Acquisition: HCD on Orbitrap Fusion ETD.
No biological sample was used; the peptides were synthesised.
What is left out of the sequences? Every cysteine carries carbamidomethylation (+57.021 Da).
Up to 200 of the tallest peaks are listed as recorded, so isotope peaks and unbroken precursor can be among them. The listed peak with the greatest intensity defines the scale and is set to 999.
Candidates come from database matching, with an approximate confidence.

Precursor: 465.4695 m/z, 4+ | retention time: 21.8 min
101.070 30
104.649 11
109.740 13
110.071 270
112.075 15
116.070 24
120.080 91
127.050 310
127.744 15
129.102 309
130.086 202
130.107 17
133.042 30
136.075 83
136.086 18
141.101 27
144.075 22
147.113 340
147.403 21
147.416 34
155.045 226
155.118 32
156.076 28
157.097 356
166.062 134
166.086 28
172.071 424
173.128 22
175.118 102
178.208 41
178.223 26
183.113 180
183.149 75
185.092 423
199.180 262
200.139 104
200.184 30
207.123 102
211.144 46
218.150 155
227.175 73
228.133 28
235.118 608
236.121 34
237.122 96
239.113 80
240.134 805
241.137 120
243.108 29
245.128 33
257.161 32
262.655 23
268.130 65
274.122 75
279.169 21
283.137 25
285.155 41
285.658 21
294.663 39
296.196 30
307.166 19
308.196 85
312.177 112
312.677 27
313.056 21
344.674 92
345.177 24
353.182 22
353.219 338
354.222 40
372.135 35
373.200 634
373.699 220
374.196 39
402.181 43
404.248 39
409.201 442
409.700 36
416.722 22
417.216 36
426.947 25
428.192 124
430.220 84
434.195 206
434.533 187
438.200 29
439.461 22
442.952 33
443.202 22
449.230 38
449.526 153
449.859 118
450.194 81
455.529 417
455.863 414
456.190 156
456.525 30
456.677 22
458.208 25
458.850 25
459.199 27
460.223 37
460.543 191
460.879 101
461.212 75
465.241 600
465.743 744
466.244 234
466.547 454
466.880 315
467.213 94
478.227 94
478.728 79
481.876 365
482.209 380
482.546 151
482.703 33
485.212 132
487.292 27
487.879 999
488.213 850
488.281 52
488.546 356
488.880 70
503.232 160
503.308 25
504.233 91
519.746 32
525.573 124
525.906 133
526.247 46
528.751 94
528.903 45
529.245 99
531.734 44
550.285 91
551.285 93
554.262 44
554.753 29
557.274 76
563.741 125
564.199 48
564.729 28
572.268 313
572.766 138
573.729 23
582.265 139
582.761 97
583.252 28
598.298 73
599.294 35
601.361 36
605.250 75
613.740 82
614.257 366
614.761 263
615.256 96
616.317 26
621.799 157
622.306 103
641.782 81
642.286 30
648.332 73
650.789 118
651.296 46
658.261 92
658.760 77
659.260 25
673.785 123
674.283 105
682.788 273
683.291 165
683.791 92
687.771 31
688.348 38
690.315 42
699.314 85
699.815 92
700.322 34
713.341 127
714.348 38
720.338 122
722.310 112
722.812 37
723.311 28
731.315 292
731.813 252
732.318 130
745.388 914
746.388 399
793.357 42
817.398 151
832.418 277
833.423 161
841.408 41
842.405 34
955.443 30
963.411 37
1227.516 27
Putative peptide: GNILPHTYCDHM[Oxidation]SVAK
Certainty: 99%
Modified residues: oxidation on M12
Formula: C79H123N23O25S2
Monoisotopic mass: 1857.8502 Da
Explained intensity: 39%
Bonds covered: 13 of 15
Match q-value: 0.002
Measured neutral mass: 1857.849 Da
Fragment assignments: y1 147.113, y2 218.150, y4 404.248, y5 551.285, y6 688.348, y6(2+) 344.674, y8(2+) 482.209, y9(2+) 563.741, y10 1227.516, y10(2+) 614.257, y11(2+) 682.788, y11(3+) 455.529, y12(2+) 731.315, y12(3+) 487.879, y13(3+) 525.573, b2 172.071, b3 285.155, b9(2+) 528.751, y1-H2O 129.102, y1-NH3 130.086, y2-H2O 200.139, y5-CH4SO 487.292, y6-CH4SO(2+) 312.677, y9-CH4SO(2+) 531.734, y10-CH4SO(2+) 582.265, y10-H2O(2+) 605.250, y11-CH4SO(2+) 650.789, y11-H2O(2+) 673.785, y12-CH4SO(2+) 699.314, y12-H2O(2+) 722.310, b2-NH3 155.045, b3-NH3 268.130, b9-H2O(2+) 519.746, a2 144.075, a3 257.161, int. HM[Oxidation]S 372.135, int. HTY 402.181, int. PHTYC 659.260, immonium H 110.071, immonium C(cam) 133.042, immonium Y 136.075, y1-H2O 13C 130.107, y6(2+) 13C 345.177, y11(3+) 13C 455.863, y11(3+) 13C2 456.190, y11(3+) 13C3 456.525, y8(2+) 13C 482.703, y12(3+) 13C 488.213, y12(3+) 13C2 488.546, y12(3+) 13C3 488.880, y13(3+) 13C 525.906, y13(3+) 13C2 526.247, b9(2+) 13C 529.245, y10-CH4SO(2+) 13C 582.761, y10(2+) 13C 614.761, y10(2+) 13C2 615.256, y11-CH4SO(2+) 13C 651.296, y11-H2O(2+) 13C 674.283, y11(2+) 13C 683.291, y11(2+) 13C2 683.791, y12-CH4SO(2+) 13C 699.815, y12-CH4SO(2+) 13C2 700.322, y12-H2O(2+) 13C 722.812, y12-H2O(2+) 13C2 723.311, y12(2+) 13C 731.813, y12(2+) 13C2 732.318